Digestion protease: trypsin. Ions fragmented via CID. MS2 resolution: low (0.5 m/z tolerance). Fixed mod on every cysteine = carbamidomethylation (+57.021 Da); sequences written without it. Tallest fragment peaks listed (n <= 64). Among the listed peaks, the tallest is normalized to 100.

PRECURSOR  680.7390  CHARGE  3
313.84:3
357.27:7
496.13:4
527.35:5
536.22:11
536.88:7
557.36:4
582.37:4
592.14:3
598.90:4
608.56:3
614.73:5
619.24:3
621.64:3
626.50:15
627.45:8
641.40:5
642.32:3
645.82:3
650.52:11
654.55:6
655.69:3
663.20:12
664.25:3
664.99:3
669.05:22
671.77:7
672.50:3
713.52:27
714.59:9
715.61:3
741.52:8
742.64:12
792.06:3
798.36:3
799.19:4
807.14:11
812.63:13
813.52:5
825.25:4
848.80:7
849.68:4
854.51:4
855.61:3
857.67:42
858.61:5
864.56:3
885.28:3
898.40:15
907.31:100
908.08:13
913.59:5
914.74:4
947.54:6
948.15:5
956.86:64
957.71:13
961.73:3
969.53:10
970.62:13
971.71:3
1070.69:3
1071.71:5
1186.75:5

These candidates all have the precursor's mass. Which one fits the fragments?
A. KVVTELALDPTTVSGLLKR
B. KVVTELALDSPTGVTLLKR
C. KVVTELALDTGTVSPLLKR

C: KVVTELALDTGTVSPLLKR.

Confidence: 99%
Peak assignments:
626.50 y5
713.52 y6
812.63 y7
913.59 y8
970.62 y9
1071.71 y10
1186.75 y11
650.52 y12²⁺
742.64 y14²⁺
807.14 y15²⁺
857.67 y16²⁺
907.31 y17²⁺
956.86 y18²⁺
557.36 b5
741.52 b7
854.51 b8
969.53 b9
1070.69 b10
536.22 b10²⁺ or y10²⁺
627.45 y5 iso1
714.59 y6 iso1
813.52 y7 iso1
971.71 y9 iso1